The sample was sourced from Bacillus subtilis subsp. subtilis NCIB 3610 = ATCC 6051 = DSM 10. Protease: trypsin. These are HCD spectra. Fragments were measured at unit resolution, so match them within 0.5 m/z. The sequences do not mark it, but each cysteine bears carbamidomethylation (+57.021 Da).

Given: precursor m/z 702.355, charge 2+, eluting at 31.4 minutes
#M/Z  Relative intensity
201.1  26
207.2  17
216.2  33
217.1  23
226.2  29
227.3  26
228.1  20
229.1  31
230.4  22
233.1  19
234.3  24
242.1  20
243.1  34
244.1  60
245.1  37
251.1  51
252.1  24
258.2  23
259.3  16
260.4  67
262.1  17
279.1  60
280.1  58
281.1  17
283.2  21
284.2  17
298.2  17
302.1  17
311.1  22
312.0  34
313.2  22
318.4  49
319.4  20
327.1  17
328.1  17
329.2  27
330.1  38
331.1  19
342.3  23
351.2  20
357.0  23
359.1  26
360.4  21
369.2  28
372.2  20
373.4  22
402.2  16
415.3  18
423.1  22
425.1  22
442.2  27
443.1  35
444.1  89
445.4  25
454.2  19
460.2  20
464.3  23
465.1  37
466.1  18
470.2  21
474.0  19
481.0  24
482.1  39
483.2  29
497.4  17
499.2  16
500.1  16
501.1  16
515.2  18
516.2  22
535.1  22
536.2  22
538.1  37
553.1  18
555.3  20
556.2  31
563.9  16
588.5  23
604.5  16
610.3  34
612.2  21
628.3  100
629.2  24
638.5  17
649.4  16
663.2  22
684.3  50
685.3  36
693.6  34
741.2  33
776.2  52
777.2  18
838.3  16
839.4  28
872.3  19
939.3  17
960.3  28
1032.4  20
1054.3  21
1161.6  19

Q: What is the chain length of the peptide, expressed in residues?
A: Number of residues: 12.

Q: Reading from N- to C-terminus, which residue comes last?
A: Lysine [K].

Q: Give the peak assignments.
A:
ion	m/z
y4	444.1
y6 +PS	628.3
y7 +L	741.2
y8 +M	872.3
y9 +C	1032.4
y10 +E	1161.6
b2 +KN	243.1
b3 +E	372.2
b5 +CM	663.2
b6 +L	776.2
b8 +PS	960.3
y2-H2O	242.1
y3-H2O	329.2
p-H2O(2+)	693.6
y6 13C	629.2
b6 13C	777.2

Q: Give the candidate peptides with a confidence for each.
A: KNECMLPSPSIK (near certain)

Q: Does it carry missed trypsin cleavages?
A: 1, namely after K1.

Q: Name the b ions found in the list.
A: b2, b3, b5, b6 and b8.

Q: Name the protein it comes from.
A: Uncharacterized protein YuxK (yuxK, P40761), residues 121 to 132.